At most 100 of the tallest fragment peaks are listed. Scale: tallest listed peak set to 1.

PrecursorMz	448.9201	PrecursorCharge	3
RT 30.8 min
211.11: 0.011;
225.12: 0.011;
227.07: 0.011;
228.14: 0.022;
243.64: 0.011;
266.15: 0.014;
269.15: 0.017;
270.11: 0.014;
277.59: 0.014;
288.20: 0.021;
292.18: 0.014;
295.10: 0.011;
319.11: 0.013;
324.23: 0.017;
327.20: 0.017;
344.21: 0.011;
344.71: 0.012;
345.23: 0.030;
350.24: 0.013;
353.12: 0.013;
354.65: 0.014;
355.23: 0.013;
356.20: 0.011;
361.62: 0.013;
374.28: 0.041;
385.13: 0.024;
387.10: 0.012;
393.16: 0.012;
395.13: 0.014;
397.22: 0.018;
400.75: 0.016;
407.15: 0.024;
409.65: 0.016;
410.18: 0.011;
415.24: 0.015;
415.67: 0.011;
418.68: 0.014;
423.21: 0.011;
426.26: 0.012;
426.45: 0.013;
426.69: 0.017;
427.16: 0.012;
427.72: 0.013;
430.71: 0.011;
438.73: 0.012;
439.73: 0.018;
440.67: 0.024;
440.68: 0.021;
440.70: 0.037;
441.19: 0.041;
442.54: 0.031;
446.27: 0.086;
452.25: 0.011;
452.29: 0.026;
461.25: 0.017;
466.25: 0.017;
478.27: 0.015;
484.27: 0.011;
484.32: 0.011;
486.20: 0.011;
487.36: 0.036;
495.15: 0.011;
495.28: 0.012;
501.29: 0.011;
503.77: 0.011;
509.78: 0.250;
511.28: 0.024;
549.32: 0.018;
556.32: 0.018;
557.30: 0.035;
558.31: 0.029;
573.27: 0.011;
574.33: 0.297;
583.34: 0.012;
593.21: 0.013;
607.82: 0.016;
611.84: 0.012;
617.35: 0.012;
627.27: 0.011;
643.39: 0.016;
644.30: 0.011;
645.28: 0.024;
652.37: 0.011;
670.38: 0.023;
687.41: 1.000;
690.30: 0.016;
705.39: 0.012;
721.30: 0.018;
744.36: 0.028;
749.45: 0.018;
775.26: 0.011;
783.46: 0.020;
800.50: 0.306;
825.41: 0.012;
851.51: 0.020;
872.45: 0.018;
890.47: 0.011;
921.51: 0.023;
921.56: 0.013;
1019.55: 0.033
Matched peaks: y3+ = 374.28, y4+ = 487.36, y6+ = 749.45, y8+ = 921.51, y8++ = 461.25, y9++ = 509.78, b3+ = 327.20, y8-H2O++ = 452.25, y11-NH3++ = 607.82, b2-NH3+ = 211.11
Ranking:
  INVPGDDFLVKK (probable, 90%)
Cleavages seen: 5 of 11
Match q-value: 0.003
Measured neutral mass: 1343.738 Da

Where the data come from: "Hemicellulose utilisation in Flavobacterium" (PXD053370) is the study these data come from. The sample under study is from Flavobacterium sp. F52. Conditions of this sample: material: whole cells; medium: minimal A medium with glucose. Protease used: trypsin. Tandem mass spectra were obtained on Orbitrap Fusion.